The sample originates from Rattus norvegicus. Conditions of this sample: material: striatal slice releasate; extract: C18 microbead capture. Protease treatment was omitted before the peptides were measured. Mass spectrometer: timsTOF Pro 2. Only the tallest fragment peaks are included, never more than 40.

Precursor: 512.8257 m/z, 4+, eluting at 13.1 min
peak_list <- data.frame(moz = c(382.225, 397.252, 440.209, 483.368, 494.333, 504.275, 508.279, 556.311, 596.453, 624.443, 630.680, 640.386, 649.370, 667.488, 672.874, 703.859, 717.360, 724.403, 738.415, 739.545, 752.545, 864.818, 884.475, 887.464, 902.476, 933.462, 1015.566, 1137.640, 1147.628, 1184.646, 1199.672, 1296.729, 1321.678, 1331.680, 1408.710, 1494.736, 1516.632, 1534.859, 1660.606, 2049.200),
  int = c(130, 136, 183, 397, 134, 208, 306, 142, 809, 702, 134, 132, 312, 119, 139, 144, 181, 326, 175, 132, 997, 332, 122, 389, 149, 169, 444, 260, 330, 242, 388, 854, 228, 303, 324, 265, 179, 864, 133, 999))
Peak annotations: [(724.403, "y6"), (887.464, "y7 +Y"), (1015.566, "y8 +K"), (508.279, "y8++"), (1199.672, "y10 +AI"), (1296.729, "y11 +P"), (624.443, "b5"), (752.545, "b6 +K"), (556.311, "y9-NH3++"), (494.333, "b4-NH3"), (596.453, "a5")]
Ranking:
* RKLILKPAIKYTRPTHL | 90%
Mods: none | Molecular formula: C96H166N28O21 | Bonds covered: 6 of 16 | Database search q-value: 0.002 | Protein match: Microtubule-associated protein 2 (Map2, P15146) | Protein positions: 1490-1506 | Organism: Rattus norvegicus | Measured neutral mass: 2047.274 Da | Order not shown by the fragments: R1-L5, A8-I9, T12-L17